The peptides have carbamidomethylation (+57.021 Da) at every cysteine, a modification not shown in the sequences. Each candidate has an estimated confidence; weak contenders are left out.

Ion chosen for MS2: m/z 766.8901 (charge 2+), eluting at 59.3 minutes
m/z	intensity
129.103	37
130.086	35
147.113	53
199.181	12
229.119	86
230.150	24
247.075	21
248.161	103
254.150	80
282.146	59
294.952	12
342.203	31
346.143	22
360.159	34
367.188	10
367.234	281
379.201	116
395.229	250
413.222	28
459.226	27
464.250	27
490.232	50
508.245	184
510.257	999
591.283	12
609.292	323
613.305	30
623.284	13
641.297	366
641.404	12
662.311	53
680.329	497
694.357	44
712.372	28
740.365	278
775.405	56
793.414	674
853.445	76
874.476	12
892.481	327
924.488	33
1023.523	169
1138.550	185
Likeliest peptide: (-17.03)-QGIIDMVLATEMTK
Confidence in the match: near certain
Modified residues: cyclisation to pyroglutamate on the N-terminus
Elemental formula: C66H113N15O22S2
Calculated monoisotopic mass: 1531.7626 Da
Matched intensity: 97%
Precursor neutral mass: 1531.766 Da
Order not shown by the fragments: Q1-I3
Peak identities:
m/z 147.11: y1
m/z 248.16: y2
m/z 379.20: y3
m/z 508.25: y4
m/z 609.29: y5
m/z 680.33: y6
m/z 793.41: y7
m/z 892.48: y8
m/z 1023.52: y9
m/z 1138.55: y10
m/z 282.15: b3
m/z 395.23: b4
m/z 510.26: b5
m/z 641.30: b6
m/z 740.37: b7
m/z 853.45: b8
m/z 924.49: b9
m/z 129.10: y1-H2O
m/z 130.09: y1-NH3
m/z 230.15: y2-H2O
m/z 490.23: y4-H2O
m/z 591.28: y5-H2O
m/z 775.41: y7-H2O
m/z 874.48: y8-H2O
m/z 623.28: b6-H2O
m/z 254.15: a3
m/z 367.23: a4
m/z 613.31: a6
m/z 712.37: a7
m/z 229.12: int. ID
m/z 247.08: int. DM
m/z 342.20: int. IID
m/z 346.14: int. DMV
m/z 360.16: int. IDM
m/z 459.23: int. IDMV

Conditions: Sample: Homo sapiens. Proteolysis: trypsin. The data were collected using HCD fragmentation.